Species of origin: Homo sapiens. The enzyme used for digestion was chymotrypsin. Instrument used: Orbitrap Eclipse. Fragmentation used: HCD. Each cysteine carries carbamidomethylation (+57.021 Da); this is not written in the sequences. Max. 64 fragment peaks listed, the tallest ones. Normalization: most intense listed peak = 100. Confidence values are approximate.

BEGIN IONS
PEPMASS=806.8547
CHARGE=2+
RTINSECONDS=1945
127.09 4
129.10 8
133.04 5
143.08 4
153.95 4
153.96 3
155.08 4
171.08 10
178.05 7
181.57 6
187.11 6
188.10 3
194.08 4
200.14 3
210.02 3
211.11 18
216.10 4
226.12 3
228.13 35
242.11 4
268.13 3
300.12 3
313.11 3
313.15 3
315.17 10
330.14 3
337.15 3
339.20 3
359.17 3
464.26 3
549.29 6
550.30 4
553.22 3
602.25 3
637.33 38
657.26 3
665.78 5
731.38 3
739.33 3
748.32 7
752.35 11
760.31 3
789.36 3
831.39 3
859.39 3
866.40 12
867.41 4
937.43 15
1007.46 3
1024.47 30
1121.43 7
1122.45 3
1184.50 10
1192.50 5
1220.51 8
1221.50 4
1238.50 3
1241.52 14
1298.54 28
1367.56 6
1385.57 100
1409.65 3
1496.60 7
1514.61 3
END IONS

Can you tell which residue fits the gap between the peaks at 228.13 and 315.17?
The gap amounts to 87.04; the matching residue is serine (S) at residue mass 87.03.

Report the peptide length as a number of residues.
Number of residues: 15.

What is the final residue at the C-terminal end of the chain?
That is phenylalanine (F).

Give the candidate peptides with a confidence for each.
VQSGGCSANDSREVF
Confidence: 0.99

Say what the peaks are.
1385.57 (y13) | 637.33 (y5) | 228.13 (b2) | 1024.47 (y9) | 1298.54 (y12) | 211.11 (b2-NH3) | 937.43 (y8) | 1241.52 (y11) | 866.40 (y7) | 752.35 (y6) | 1184.50 (y10) | 315.17 (b3) | 748.32 (y14-H2O 2+) | 1496.60 (y14-NH3) | 1367.56 (y13-H2O) | 665.78 (b13-H2O 2+) | 133.04 (imm. C(cam)) | 216.10 (int QS) | 550.30 (y4) | 200.14 (a2) | 330.14 (int QSGG) | 188.10 (int QS-CO) | 359.17 (int DSR)

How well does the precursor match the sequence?
The m/z should be 806.8546 in theory, so the error is +0.1 ppm.

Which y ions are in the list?
y4, y5, y6, y7, y8, y9, y10, y11, y12 and y13.

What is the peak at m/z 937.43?
m/z 937.43: y8, the last 8 residues (ANDSREVF), charge 1+.

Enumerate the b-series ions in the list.
b2 and b3.